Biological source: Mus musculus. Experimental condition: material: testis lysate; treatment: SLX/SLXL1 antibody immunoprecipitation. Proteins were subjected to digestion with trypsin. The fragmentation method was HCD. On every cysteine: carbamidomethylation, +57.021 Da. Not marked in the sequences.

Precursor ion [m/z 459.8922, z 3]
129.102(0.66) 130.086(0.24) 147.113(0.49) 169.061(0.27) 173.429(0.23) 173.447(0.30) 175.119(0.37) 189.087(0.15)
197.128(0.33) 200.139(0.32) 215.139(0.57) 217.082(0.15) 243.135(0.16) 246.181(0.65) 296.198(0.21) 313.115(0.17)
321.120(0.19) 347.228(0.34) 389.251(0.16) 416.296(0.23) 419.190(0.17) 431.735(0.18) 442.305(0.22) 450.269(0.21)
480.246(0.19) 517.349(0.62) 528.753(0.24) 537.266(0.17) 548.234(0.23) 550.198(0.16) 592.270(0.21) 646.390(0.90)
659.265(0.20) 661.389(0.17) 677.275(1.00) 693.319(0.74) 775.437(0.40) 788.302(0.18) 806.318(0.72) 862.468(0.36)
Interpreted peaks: y1 +K 147.113 | y3 +LR 416.296 | y4 +T 517.349 | y5 +E 646.390 | y6 +E 775.437 | y7 +S 862.468 | y7++ 431.735 | y1-H2O 129.102 | y1-NH3 130.086 | y3-NH3++ 200.139 | y8-NH3++ 480.246 | y9-NH3++ 537.266 | b2-H2O 169.061
Plausible peptides:
#1 EGTNNSEETLRK, 99%
Mods: none | Formula: C54H92N18O24 | Theoretical neutral mass: 1376.6532 Da | Precursor mass error: +1.1 ppm | Matched intensity: 37% | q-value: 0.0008 | Source protein: Serine/threonine-protein kinase 31 (Stk31, Q99MW1) | Organism: Mus musculus